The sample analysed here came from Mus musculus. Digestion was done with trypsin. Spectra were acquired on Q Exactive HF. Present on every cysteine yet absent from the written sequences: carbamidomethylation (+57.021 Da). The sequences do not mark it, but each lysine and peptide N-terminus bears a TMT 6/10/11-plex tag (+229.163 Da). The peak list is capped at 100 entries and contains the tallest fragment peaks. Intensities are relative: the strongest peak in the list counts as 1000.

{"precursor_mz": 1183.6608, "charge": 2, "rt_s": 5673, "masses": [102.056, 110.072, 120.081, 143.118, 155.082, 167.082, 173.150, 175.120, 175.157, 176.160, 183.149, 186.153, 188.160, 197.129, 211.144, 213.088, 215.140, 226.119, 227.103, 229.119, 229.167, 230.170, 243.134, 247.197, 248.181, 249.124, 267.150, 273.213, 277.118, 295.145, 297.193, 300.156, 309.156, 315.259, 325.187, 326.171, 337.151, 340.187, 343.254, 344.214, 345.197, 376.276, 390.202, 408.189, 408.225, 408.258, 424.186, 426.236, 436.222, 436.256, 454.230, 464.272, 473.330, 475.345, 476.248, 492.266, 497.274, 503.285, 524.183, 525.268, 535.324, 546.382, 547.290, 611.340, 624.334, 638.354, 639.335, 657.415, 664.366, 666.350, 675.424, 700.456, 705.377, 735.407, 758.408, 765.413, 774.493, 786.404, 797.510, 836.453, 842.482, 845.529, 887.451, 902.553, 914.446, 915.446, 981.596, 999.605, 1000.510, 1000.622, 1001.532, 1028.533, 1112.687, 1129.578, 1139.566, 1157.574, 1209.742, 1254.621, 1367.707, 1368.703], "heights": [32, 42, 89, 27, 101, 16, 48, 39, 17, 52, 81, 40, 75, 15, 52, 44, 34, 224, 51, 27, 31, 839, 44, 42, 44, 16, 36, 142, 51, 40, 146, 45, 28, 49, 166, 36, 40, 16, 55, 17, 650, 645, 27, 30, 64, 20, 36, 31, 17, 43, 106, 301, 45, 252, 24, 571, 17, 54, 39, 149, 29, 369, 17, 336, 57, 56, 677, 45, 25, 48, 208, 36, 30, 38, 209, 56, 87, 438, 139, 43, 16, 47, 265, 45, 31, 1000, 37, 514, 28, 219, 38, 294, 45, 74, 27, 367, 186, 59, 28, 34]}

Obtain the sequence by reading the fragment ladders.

A neutral mass of 2365.307 Da follows from the precursor at m/z 1183.6608 with charge 2+.

For the y series, read from the C-terminus and start from water plus a proton (19.018):
y1 376.276: +357.258 = K(+229.16)
y2 475.345: +99.069 = V
y3 546.382: +71.037 = A
y4 675.424: +129.042 = E
y5 774.493: +99.069 = V
y6 845.529: +71.036 = A
y7 902.553: +57.024 = G
y8 999.605: +97.052 = P
y9 1112.687: +113.082 = L/I
y10 1209.742: +97.055 = P
Mass difference, last y ion to MH+: 1156.57 = an open gap

b series, N-terminal end first, starting from the mass of a proton (1.007):
b1 345.197: +344.190 = D with the terminal +229.16
b2 492.266: +147.069 = F
b3 639.335: +147.069 = F
b4 786.404: +147.069 = F
b5 915.446: +129.042 = E
b6 1028.533: +113.087 = L/I
b7 1157.574: +129.041 = E
b8 1254.621: +97.047 = P
b9 1367.707: +113.086 = L/I

The peptide assignment is DFFFELEPLPGAVEAVK, for which the calculated mass is 2365.298 Da. The steps do not tell L from I, so the letters chosen there are not shown by the ladders.

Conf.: 99%
Ions assigned: y(1) +K at 376.276, y(2) +V at 475.345, y(3) +A at 546.382, y(4) +E at 675.424, y(5) +V at 774.493, y(6) +A at 845.529, y(7) +G at 902.553, y(8) +P at 999.605, y(9) +L at 1112.687, y(10) +P at 1209.742, b(1) +D at 345.197, b(2) +F at 492.266, b(3) +F at 639.335, b(4) +F at 786.404, b(5) +E at 915.446, b(6) +L at 1028.533, b(7) +E at 1157.574, b(8) +P at 1254.621, b(9) +L at 1367.707, y(4)-H2O at 657.415, y(8)-H2O at 981.596, b(7)-H2O at 1139.566, a(2) at 464.272, a(3) at 611.340, a(4) at 758.408, a(5) at 887.451, a(7) at 1129.578, internal PG at 155.082, internal PL-CO at 183.149, internal PL at 211.144, internal EL-CO at 215.140, internal PGA at 226.119, internal EP at 227.103, internal VE at 229.119, internal EL at 243.134, internal FE-CO at 249.124, internal FF-CO at 267.150, internal FE at 277.118, internal FF at 295.145, internal AVE at 300.156, internal PGAV at 325.187, internal LEP at 340.187, internal FEL at 390.202, internal FFE at 424.186, internal PLPGA at 436.256, internal PGAVE at 454.230, internal PGAVEA at 525.268, internal PLPGAV at 535.324, E immonium at 102.056, F immonium at 120.081, intact tag at 230.170, b(9)+i at 1368.703